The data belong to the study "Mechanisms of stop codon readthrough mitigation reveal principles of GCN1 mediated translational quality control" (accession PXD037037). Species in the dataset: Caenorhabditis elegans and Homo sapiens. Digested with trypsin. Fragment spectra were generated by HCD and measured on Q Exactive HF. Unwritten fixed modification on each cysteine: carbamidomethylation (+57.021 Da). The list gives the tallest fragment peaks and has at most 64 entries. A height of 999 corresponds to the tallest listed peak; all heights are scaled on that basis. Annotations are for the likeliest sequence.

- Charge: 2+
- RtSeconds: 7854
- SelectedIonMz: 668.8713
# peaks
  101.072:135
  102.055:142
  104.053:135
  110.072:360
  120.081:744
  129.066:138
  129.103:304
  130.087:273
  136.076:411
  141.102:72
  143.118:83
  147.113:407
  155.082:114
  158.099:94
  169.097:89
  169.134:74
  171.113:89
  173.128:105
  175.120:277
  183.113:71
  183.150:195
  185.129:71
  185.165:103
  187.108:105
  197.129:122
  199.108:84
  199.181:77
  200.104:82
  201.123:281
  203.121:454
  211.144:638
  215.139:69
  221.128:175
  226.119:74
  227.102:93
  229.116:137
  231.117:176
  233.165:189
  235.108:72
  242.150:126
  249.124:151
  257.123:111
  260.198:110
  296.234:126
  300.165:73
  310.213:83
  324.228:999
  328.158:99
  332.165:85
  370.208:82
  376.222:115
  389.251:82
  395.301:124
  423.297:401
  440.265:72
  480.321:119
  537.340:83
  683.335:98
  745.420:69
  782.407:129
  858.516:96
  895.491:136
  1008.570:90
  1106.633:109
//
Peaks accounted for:
147.113 y_1 +K
376.222 y_4 +SAA
745.420 y_7 +QQI
858.516 y_8 +L
1106.633 y_10 +TF
231.117 b_2 +MV
332.165 b_3 +T
129.103 y_1-18
130.087 y_1-17
201.123 y_2-17
203.121 a_2
370.208 LQQ internal
101.072 immonium Q
104.053 immonium M
120.081 immonium F
First choice: MVTFLQQISAAK (confidence 99%)
Modified residues: none; Elemental formula: C60H101N15O17S; Calculated mass: 1335.7221 Da; Bonds covered: 6 of 11; Species: Caenorhabditis elegans